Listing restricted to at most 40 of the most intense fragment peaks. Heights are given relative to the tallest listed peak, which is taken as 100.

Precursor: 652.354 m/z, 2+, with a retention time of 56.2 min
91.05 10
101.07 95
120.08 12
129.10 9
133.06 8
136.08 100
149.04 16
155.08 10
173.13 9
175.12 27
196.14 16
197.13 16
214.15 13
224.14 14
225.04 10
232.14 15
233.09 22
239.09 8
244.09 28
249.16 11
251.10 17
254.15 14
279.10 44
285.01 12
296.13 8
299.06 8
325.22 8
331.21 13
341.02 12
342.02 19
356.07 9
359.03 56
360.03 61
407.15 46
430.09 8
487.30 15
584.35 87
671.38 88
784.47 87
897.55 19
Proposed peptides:
1) YDQILSPGVVGR	99%
Modified residues: none; Elemental formula: C58H94N16O18; Matched intensity: 65%; Order not fixed by the main ion series: Y1-D2, G8-V9
Annotated peaks:
- 175.12: y1+
- 232.14: y2+
- 331.21: y3+
- 487.30: y5+
- 584.35: y6+
- 671.38: y7+
- 784.47: y8+
- 897.55: y9+
- 279.10: b2+
- 407.15: b3+
- 251.10: a2+
- 155.08: int. PG
- 244.09: int. DQ
- 254.15: int. PGV
- 101.07: immonium Q
- 136.08: immonium Y

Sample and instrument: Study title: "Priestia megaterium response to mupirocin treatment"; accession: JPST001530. This one is from Priestia megaterium NBRC 15308 = ATCC 14581. Proteomic analysis of Priestia megaterium cells on a Q Exactive mass spectrometer. Experimental condition: strain: NBRC 15308 (ATCC 14581). Proteins were cut into peptides with trypsin. Data were collected on Q Exactive.